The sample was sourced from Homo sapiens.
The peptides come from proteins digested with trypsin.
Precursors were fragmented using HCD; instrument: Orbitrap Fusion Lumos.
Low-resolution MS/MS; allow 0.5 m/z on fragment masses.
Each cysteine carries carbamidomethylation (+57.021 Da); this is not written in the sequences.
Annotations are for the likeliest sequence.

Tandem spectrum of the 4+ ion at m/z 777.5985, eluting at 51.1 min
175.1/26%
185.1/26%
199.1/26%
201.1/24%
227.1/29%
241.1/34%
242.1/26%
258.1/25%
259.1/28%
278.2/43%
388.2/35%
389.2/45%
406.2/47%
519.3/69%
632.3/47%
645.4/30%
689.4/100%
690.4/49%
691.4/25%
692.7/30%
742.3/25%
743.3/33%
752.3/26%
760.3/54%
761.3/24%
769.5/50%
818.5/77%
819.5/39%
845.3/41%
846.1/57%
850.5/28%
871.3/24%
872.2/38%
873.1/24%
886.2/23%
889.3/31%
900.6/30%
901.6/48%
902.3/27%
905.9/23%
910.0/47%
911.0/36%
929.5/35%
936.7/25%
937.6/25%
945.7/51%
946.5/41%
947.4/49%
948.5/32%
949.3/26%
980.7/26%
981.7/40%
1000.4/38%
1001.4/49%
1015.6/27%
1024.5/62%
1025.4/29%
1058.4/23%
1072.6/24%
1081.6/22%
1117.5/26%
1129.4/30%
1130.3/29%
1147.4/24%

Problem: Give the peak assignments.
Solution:
- y2, 278.2
- y3, 406.2
- y4, 519.3
- y5, 632.3
- y6, 689.4
- y7, 818.5
- y8, 947.4
- y10, 1117.5
- y13²⁺, 752.3
- y15²⁺, 845.3
- y16²⁺, 910.0
- y17²⁺, 945.7
- b6, 760.3
- b7, 889.3
- b9, 1147.4
- b11²⁺, 645.4
- b18²⁺, 1024.5
- y3-H2O, 388.2
- b2-H2O, 227.1
- b6-H2O, 742.3
- b7-H2O, 871.3
- b8-H2O, 1000.4
- b8-NH3, 1001.4
- b18-H2O²⁺, 1015.6
- y6+i, 690.4
- b6+i, 761.3
- y7+i, 819.5
- y8+i, 948.5

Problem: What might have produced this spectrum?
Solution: EDEEKEEEEAAEGEKEEGLEEGLLQMK 99%